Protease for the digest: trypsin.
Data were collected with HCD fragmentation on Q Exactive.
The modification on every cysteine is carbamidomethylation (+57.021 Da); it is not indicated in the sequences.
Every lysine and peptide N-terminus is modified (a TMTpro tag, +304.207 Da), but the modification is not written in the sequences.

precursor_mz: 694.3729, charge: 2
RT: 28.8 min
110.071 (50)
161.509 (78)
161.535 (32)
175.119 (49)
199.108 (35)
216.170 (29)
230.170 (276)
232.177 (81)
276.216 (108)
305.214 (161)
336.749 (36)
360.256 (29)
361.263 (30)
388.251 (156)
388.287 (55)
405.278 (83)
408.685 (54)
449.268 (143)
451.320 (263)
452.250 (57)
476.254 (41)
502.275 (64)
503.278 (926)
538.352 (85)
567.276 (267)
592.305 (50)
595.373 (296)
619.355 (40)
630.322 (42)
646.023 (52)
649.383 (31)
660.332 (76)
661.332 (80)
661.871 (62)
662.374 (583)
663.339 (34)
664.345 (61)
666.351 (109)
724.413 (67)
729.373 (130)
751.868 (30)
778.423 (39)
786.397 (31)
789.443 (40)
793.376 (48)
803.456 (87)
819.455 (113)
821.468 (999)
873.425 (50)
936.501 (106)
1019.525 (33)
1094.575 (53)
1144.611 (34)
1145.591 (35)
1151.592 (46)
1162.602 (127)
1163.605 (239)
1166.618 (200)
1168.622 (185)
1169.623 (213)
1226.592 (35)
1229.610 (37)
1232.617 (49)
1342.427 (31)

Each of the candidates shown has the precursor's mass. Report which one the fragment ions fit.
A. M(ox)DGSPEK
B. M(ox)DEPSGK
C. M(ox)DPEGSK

C, peptide M(ox)DPEGSK.

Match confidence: confident
Peak identities:
y5: 821.468
b2-CH4SO: 503.278
precursor-CH4SO++: 662.374
y3: 595.373
b2: 567.276
y1: 451.320
tag ion: 305.214
b4-CH4SO: 729.373
y6: 936.501
y5-H2O: 803.456
y2: 538.352
y4: 724.413
b1: 452.250
b6-CH4SO: 873.425
b4: 793.376
b5-CH4SO: 786.397